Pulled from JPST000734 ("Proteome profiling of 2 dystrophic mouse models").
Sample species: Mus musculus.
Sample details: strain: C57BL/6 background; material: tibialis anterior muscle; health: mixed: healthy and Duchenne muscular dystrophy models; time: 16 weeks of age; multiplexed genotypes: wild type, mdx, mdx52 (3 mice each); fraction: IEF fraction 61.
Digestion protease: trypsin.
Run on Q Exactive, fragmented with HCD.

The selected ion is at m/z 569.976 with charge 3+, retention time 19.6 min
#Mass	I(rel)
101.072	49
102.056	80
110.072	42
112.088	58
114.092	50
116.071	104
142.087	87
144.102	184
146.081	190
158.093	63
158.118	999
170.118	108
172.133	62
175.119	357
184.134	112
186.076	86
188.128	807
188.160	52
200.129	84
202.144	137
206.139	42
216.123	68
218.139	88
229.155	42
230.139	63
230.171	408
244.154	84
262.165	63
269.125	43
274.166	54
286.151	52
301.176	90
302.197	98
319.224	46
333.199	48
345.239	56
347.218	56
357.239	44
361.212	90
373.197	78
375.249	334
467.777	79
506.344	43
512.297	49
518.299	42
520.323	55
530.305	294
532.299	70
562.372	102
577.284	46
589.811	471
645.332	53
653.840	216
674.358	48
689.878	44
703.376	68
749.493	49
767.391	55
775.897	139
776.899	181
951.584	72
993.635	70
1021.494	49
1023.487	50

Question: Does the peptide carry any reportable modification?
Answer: Yes, the peptide carries a TMT 6/10/11-plex tag on the N-terminus and a TMT 6/10/11-plex tag on K4.

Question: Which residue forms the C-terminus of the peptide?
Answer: Arginine, written R.

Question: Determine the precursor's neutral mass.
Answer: It comes to 1706.906 Da, via (m/z − 1.00728) × 3.

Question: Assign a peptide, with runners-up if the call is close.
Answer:
- [TMT6plex]-MSEK[TMT6plex]EDQVQR - 99%

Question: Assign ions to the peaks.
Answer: immonium Q (101.072), immonium E (102.056), immonium R-NH3 (112.088), y1-NH3+ (158.093), y1+ (175.119), whole tag (230.171), y2-NH3+ (286.151), b1+ (361.212), b4++ (467.777), y4-H2O+ (512.297), y4+ (530.305), b5++ (532.299), b3+ (577.284), b6++ (589.811), y5+ (645.332), b7++ (653.840), y9++ (674.358), b8++ (703.376)